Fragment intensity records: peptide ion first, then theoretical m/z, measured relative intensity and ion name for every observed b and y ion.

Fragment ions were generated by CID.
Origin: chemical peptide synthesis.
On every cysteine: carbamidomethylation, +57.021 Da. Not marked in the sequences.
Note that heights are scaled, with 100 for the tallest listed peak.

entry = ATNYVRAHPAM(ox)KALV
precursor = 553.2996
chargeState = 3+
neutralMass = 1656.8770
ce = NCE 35
173.092 = 3 [b2]
231.170 = 5 [y2]
287.135 = 4 [b3]
289.173 = 1 [y5^2]
302.207 = 1 [y3]
324.691 = 1 [y6^2]
353.188 = 1 [b6^2]
373.217 = 76 [y7^2]
430.302 = 2 [y4]
441.747 = 2 [y8^2]
450.198 = 6 [b4]
457.236 = 48 [b8^2]
477.266 = 6 [y9^2]
555.316 = 1 [y10^2]
577.338 = 7 [y5]
604.850 = 17 [y11^2]
614.798 = 9 [b11^2]
648.375 = 6 [y6]
678.846 = 41 [b12^2]
686.382 = 34 [y12^2]
705.368 = 41 [b6]
714.364 = 28 [b13^2]
743.403 = 100 [y13^2]
745.428 = 51 [y7]
770.906 = 27 [b14^2]
776.405 = 10 [b7]
793.927 = 8 [y14^2]
882.487 = 1 [y8]
913.464 = 79 [b8]
953.524 = 1 [y9]
1010.517 = 1 [b9]
1081.554 = 1 [b10]
1228.589 = 1 [b11]

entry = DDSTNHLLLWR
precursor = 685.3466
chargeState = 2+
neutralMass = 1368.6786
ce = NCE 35
231.061 = 4 [b2]
318.093 = 2 [b3]
361.198 = 37 [y2]
392.167 = 1 [b7^2]
419.258 = 13 [y6^2]
474.282 = 66 [y3]
476.280 = 10 [y7^2]
505.251 = 1 [b9^2]
526.804 = 16 [y8^2]
533.184 = 2 [b5]
570.320 = 100 [y9^2]
587.366 = 87 [y4]
598.291 = 2 [b10^2]
627.833 = 84 [y10^2]
670.243 = 21 [b6]
700.450 = 72 [y5]
783.327 = 39 [b7]
837.509 = 54 [y6]
896.411 = 41 [b8]
951.552 = 25 [y7]
1009.495 = 30 [b9]
1052.600 = 7 [y8]
1139.632 = 3 [y9]
1195.574 = 13 [b10]

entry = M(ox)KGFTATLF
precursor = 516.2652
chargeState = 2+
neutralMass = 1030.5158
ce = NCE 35
166.086 = 33 [y1]
276.138 = 5 [b2]
279.170 = 37 [y2]
333.159 = 2 [b3]
377.184 = 22 [b7^2]
380.218 = 8 [y3]
433.726 = 100 [b8^2]
442.747 = 30 [y8^2]
451.255 = 15 [y4]
480.228 = 17 [b4]
552.303 = 14 [y5]
581.275 = 10 [b5]
652.312 = 16 [b6]
699.371 = 4 [y6]
753.360 = 75 [b7]
756.393 = 14 [y7]
866.444 = 66 [b8]
884.488 = 3 [y8]

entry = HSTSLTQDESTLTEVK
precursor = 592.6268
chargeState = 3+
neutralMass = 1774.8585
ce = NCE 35
207.093 = 1 [b4^2]
225.098 = 1 [b2]
246.181 = 21 [y2]
263.635 = 1 [b5^2]
295.181 = 1 [y5^2]
314.158 = 17 [b6^2]
326.146 = 4 [b3]
375.224 = 37 [y3]
378.188 = 8 [b7^2]
389.221 = 4 [y7^2]
413.178 = 6 [b4]
435.701 = 32 [b8^2]
453.743 = 7 [y8^2]
476.271 = 94 [y4]
500.223 = 92 [b9^2]
511.256 = 19 [y9^2]
526.262 = 55 [b5]
543.739 = 30 [b10^2]
575.285 = 91 [y10^2]
594.262 = 1 [b11^2]
625.809 = 15 [y11^2]
627.310 = 42 [b6]
650.804 = 29 [b12^2]
682.351 = 2 [y12^2]
690.403 = 43 [y6]
701.328 = 52 [b13^2]
755.368 = 36 [b7]
765.850 = 53 [b14^2]
777.435 = 89 [y7]
815.384 = 100 [b15^2]
870.395 = 19 [b8]
906.478 = 21 [y8]
999.438 = 10 [b9]
1021.505 = 35 [y9]
1086.470 = 2 [b10]
1149.563 = 3 [y10]
1187.517 = 3 [b11]
1250.611 = 1 [y11]
1300.602 = 1 [b12]
1401.649 = 1 [b13]
1530.692 = 1 [b14]

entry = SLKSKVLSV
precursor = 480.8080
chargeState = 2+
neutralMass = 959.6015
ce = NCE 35
201.123 = 18 [b2]
205.118 = 24 [y2]
273.186 = 1 [y5^2]
318.202 = 4 [y3]
322.211 = 3 [b6^2]
329.218 = 5 [b3]
378.753 = 11 [b7^2]
380.750 = 100 [y7^2]
416.250 = 7 [b4]
417.271 = 4 [y4]
422.269 = 36 [b8^2]
437.292 = 14 [y8^2]
544.345 = 7 [b5]
545.366 = 10 [y5]
632.398 = 67 [y6]
643.414 = 29 [b6]
756.498 = 34 [b7]
760.493 = 54 [y7]
843.530 = 8 [b8]
873.577 = 1 [y8]

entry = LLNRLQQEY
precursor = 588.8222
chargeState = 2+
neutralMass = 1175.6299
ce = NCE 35
182.081 = 7 [y1]
227.175 = 5 [b2]
249.163 = 1 [b4^2]
311.124 = 7 [y2]
341.218 = 2 [b3]
433.764 = 11 [b7^2]
439.182 = 19 [y3]
475.738 = 6 [y7^2]
497.319 = 12 [b4]
498.285 = 100 [b8^2]
532.280 = 4 [y8^2]
567.241 = 10 [y4]
610.404 = 28 [b5]
680.325 = 5 [y5]
738.462 = 69 [b6]
836.426 = 3 [y6]
866.521 = 43 [b7]
950.469 = 20 [y7]
995.563 = 14 [b8]
1063.553 = 1 [y8]

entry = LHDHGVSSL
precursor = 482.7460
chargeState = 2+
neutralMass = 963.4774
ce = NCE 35
219.134 = 26 [y2]
251.150 = 21 [b2]
252.122 = 3 [b4^2]
280.632 = 1 [b5^2]
306.166 = 23 [y3]
330.167 = 15 [b6^2]
366.177 = 4 [b3]
373.683 = 27 [b7^2]
405.234 = 1 [y4]
417.199 = 100 [b8^2]
426.204 = 59 [y8^2]
462.256 = 6 [y5]
503.236 = 11 [b4]
560.258 = 6 [b5]
599.315 = 4 [y6]
659.326 = 92 [b6]
714.342 = 33 [y7]
746.358 = 25 [b7]
833.390 = 10 [b8]
851.401 = 6 [y8]

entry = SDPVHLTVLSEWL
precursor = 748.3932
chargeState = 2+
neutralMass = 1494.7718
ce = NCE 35
300.119 = 1 [b3]
318.181 = 38 [y2]
325.169 = 1 [b6^2]
399.187 = 2 [b4]
425.227 = 1 [b8^2]
447.224 = 7 [y3]
481.769 = 1 [b9^2]
525.285 = 1 [b10^2]
534.256 = 19 [y4]
536.246 = 3 [b5]
549.303 = 2 [y9^2]
589.806 = 14 [b11^2]
598.837 = 3 [y10^2]
647.340 = 60 [y5]
647.364 = 60 [y11^2]
649.330 = 14 [b6]
682.846 = 100 [b12^2]
750.378 = 1 [b7]
847.456 = 7 [y7]
849.446 = 34 [b8]
960.540 = 3 [y8]
962.531 = 86 [b9]
1049.563 = 24 [b10]
1097.599 = 4 [y9]
1178.605 = 60 [b11]
1196.667 = 2 [y10]
1293.720 = 2 [y11]
1364.684 = 2 [b12]
1408.747 = 1 [y12]

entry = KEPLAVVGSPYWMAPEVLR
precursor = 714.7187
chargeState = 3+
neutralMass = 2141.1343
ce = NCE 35
258.145 = 1 [b2]
270.163 = 3 [b5^2]
288.203 = 2 [y2]
307.187 = 9 [y5^2]
342.706 = 4 [y6^2]
355.198 = 4 [b3]
369.231 = 2 [b7^2]
387.271 = 3 [y3]
397.742 = 2 [b8^2]
408.226 = 2 [y7^2]
441.258 = 2 [b9^2]
468.282 = 5 [b4]
501.265 = 13 [y8^2]
516.314 = 4 [y4]
539.319 = 7 [b5]
571.316 = 7 [b11^2]
613.367 = 100 [y5]
631.324 = 21 [y10^2]
638.387 = 24 [b6]
664.356 = 32 [b12^2]
674.840 = 8 [y11^2]
684.404 = 67 [y6]
703.350 = 22 [y12^2]
729.876 = 24 [b13^2]
737.456 = 9 [b7]
752.884 = 11 [y13^2]
765.395 = 70 [b14^2]
794.477 = 5 [b8]
802.419 = 5 [y14^2]
815.444 = 42 [y7]
837.937 = 3 [y15^2]
878.442 = 5 [b16^2]
881.509 = 17 [b9]
894.479 = 2 [y16^2]
943.006 = 5 [y17^2]
978.562 = 2 [b10]
984.519 = 5 [b18^2]
1001.524 = 12 [y8]
1007.527 = 3 [y18^2]
1141.625 = 11 [b11]
1164.587 = 3 [y9]
1261.640 = 4 [y10]
1327.704 = 2 [b12]
1348.672 = 1 [y11]
1405.693 = 1 [y12]
1458.745 = 1 [b13]
1529.782 = 3 [b14]

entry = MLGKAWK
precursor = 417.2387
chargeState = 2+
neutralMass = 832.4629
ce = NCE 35
147.113 = 2 [y1]
245.132 = 18 [b2]
251.146 = 1 [b5^2]
266.666 = 1 [y4^2]
295.176 = 3 [y5^2]
302.153 = 2 [b3]
333.192 = 3 [y2]
344.186 = 1 [b6^2]
351.719 = 12 [y6^2]
404.229 = 8 [y3]
430.248 = 1 [b4]
501.285 = 2 [b5]
532.324 = 2 [y4]
589.346 = 100 [y5]
687.365 = 7 [b6]
702.430 = 28 [y6]

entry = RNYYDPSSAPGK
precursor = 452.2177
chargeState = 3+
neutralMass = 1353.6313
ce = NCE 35
136.079 = 6 [b2^2]
147.113 = 2 [y1]
186.616 = 1 [y4^2]
204.134 = 1 [y2]
217.611 = 1 [b3^2]
230.132 = 2 [y5^2]
271.151 = 3 [b2]
273.648 = 1 [y6^2]
299.143 = 9 [b4^2]
301.187 = 8 [y3]
322.174 = 100 [y7^2]
356.656 = 27 [b5^2]
372.224 = 7 [y4]
379.688 = 15 [y8^2]
405.182 = 14 [b6^2]
434.215 = 56 [b3]
448.698 = 1 [b7^2]
459.256 = 15 [y5]
461.219 = 1 [y9^2]
492.215 = 4 [b8^2]
527.733 = 4 [b9^2]
542.751 = 2 [y10^2]
546.288 = 14 [y6]
576.259 = 2 [b10^2]
597.278 = 15 [b4]
599.772 = 2 [y11^2]
643.341 = 25 [y7]
712.305 = 74 [b5]
758.368 = 6 [y8]
809.358 = 1 [b6]
896.390 = 1 [b7]
983.422 = 1 [b8]

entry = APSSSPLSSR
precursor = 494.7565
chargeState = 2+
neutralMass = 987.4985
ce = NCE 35
169.097 = 8 [b2]
175.119 = 3 [y1]
256.129 = 5 [b3]
262.151 = 2 [y2]
280.164 = 4 [y5^2]
323.680 = 5 [y6^2]
343.161 = 6 [b4]
349.183 = 6 [y3]
367.196 = 1 [y7^2]
410.712 = 3 [y8^2]
430.193 = 24 [b5]
459.238 = 100 [y9^2]
462.267 = 5 [y4]
527.246 = 1 [b6]
559.320 = 52 [y5]
640.330 = 2 [b7]
646.352 = 25 [y6]
727.362 = 2 [b8]
733.384 = 19 [y7]
814.394 = 1 [b9]
820.416 = 47 [y8]
917.469 = 1 [y9]

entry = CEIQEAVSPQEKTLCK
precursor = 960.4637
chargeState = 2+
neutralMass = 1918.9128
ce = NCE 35
290.081 = 4 [b2]
307.143 = 5 [y2]
403.165 = 8 [b3]
420.228 = 4 [y3]
502.266 = 1 [y8^2]
521.275 = 5 [y4]
531.223 = 4 [b4]
545.782 = 1 [y9^2]
595.316 = 1 [y10^2]
630.834 = 1 [y11^2]
649.370 = 8 [y5]
660.266 = 6 [b5]
695.356 = 1 [y12^2]
700.330 = 1 [b12^2]
731.303 = 11 [b6]
750.854 = 7 [b13^2]
759.385 = 6 [y13^2]
778.413 = 4 [y6]
807.396 = 2 [b14^2]
815.927 = 23 [y14^2]
830.371 = 15 [b7]
880.448 = 2 [y15^2]
887.411 = 3 [b15^2]
906.471 = 4 [y7]
917.403 = 9 [b8]
1003.524 = 53 [y8]
1014.456 = 1 [b9]
1090.556 = 100 [y9]
1142.515 = 1 [b10]
1189.625 = 30 [y10]
1260.662 = 32 [y11]
1271.557 = 2 [b11]
1389.704 = 18 [y12]
1399.652 = 2 [b12]
1500.700 = 8 [b13]
1517.763 = 5 [y13]
1613.784 = 11 [b14]
1630.847 = 1 [y14]
1773.815 = 2 [b15]

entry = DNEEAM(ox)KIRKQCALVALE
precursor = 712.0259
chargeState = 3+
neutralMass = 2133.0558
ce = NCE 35
230.077 = 2 [b2]
261.145 = 8 [y2]
332.182 = 2 [y3]
359.120 = 2 [b3]
431.250 = 2 [y4]
474.211 = 1 [b8^2]
488.162 = 2 [b4]
516.281 = 1 [y9^2]
544.334 = 1 [y5]
552.261 = 3 [b9^2]
559.199 = 3 [b5]
594.332 = 3 [y10^2]
615.371 = 3 [y6]
616.309 = 15 [b10^2]
650.874 = 3 [y11^2]
680.338 = 7 [b11^2]
706.235 = 1 [b6]
714.921 = 1 [y12^2]
760.353 = 2 [b12^2]
775.402 = 1 [y7]
788.439 = 2 [y13^2]
795.872 = 3 [b13^2]
823.958 = 3 [y14^2]
834.330 = 2 [b7]
852.414 = 19 [b14^2]
888.479 = 14 [y15^2]
901.948 = 57 [b15^2]
903.460 = 6 [y8]
937.467 = 100 [b16^2]
947.414 = 2 [b8]
953.000 = 6 [y16^2]
994.009 = 72 [b17^2]
1010.022 = 1 [y17^2]
1031.555 = 1 [y9]
1103.515 = 1 [b9]
1187.656 = 1 [y10]
1231.610 = 1 [b10]
1359.669 = 1 [b11]
1428.836 = 1 [y12]
1590.736 = 1 [b13]